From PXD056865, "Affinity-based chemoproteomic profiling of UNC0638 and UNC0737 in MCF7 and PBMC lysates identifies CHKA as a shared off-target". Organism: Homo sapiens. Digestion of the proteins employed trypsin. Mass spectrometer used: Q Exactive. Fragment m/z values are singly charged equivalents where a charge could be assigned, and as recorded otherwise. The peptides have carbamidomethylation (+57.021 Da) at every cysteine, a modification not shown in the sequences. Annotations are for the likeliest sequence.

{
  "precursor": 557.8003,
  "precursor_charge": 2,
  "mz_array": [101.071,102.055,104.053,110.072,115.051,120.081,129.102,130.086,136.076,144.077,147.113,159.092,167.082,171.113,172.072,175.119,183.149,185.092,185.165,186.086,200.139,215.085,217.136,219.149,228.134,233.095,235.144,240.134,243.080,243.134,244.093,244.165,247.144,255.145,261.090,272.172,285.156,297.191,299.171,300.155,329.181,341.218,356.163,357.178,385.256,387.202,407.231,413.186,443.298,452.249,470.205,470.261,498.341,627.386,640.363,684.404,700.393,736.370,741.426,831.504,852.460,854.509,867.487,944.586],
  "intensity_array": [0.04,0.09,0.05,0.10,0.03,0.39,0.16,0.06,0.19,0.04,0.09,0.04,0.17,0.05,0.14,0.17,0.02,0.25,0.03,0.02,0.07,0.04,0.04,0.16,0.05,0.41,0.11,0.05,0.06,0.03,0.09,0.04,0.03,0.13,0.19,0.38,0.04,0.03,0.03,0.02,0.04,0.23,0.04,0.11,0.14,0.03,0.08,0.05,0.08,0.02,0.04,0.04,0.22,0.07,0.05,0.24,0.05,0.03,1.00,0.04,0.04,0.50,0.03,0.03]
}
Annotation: {"a1": 102.055, "immonium M": 104.053, "GG internal": 115.051, "LG internal": 171.113, "y1": 175.119, "LGG internal": 228.134, "a2": 233.095, "b2-H2O": 243.080, "EI internal": 243.134, "GGE internal": 244.093, "y2-NH3": 255.145, "b2": 261.090, "y2": 272.172, "GEI internal": 300.155, "b3-H2O": 356.163, "LGGE internal": 357.178, "y3": 385.256, "b4-H2O": 413.186, "b5-H2O": 470.205, "y4": 498.341, "y5": 627.386, "y6": 684.404, "y7": 741.426, "y8": 854.509}
Best match: EMLGGEIIPR (confident)
Modifications: none | Chemical formula: C48H83N13O15S | Error: +0.7 ppm | Share of listed intensity explained: 56% | Backbone bonds with an ion: 8 of 9 | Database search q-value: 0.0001 | Protein's organism: Homo sapiens | Precursor neutral mass: 1113.586 Da | Residues the ladder does not order: E1-M2